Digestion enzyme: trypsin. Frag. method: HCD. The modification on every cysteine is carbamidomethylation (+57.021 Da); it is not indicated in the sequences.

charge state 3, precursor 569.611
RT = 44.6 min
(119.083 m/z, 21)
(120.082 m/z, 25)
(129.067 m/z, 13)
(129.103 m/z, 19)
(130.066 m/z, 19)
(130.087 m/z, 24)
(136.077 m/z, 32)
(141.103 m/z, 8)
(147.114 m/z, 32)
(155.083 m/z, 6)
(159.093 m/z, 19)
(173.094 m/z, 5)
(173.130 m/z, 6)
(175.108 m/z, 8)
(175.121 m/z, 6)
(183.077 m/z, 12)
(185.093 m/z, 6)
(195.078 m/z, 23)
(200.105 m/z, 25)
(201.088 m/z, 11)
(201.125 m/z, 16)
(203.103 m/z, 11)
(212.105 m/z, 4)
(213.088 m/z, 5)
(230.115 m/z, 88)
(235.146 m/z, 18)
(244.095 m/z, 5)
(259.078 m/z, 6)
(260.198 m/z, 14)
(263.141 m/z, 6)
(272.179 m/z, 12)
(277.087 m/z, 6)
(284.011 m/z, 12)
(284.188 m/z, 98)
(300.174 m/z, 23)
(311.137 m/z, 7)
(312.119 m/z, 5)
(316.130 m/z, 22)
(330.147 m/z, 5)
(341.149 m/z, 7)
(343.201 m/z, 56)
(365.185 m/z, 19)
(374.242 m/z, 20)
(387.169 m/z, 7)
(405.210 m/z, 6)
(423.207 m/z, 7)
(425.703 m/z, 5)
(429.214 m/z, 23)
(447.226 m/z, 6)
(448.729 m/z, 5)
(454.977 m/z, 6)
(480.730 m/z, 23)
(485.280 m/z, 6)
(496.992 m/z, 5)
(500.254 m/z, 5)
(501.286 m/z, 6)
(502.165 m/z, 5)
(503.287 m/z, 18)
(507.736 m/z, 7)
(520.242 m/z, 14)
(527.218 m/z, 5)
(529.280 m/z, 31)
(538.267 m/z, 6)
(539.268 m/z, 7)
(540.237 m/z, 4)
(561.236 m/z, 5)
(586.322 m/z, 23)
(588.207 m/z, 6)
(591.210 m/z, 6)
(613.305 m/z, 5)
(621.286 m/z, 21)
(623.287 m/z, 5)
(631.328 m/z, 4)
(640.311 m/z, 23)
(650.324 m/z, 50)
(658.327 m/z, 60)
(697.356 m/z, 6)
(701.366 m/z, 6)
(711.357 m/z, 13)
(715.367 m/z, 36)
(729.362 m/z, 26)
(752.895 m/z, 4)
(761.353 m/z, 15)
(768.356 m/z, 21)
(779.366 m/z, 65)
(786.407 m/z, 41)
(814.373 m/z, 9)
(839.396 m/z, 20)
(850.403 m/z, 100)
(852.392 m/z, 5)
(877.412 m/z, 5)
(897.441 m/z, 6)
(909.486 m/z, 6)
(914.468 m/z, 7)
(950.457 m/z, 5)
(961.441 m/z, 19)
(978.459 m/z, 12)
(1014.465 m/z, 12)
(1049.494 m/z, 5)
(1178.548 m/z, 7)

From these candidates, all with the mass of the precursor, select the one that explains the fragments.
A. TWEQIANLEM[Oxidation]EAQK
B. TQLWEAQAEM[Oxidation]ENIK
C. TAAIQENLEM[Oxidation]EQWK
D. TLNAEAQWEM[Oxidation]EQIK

Selected: B, TQLWEAQAEM[Oxidation]ENIK.

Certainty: almost certain, 99%
Peak assignments: 129.103: y1-H2O | 130.087: y1-NH3 | 147.114: y1 | 159.093: Imm-W | 173.094: internal EA-CO | 183.077: internal EA-H2O | 200.105: internal AQ | 201.088: internal EA | 212.105: b2-H2O | 213.088: b2-NH3 | 230.115: b2 | 244.095: internal EN | 259.078: internal EM[Oxidation]-H2O | 260.198: y2 | 272.179: internal LW-CO | 277.087: internal EM[Oxidation] | 300.174: internal LW | 316.130: internal WE | 343.201: b3 | 374.242: y3 | 387.169: internal WEA | 425.703: y7 2+ | 429.214: internal LWE | 480.730: y8-H2O 2+ | 485.280: y4-H2O | 500.254: internal LWEA | 501.286: a4 | 503.287: y4 | 529.280: b4 | 586.322: y5-CH4SO | 640.311: b5-H2O | 650.324: y5 | 658.327: b5 | 701.366: a6 | 711.357: b6-H2O | 715.367: y6-CH4SO | 729.362: b6 | 761.353: y6-H2O | 779.366: y6 | 786.407: y7-CH4SO | 850.403: y7 | 914.468: y8-CH4SO | 961.441: y8-NH3 | 978.459: y8 | 1049.494: y9 | 1178.548: y10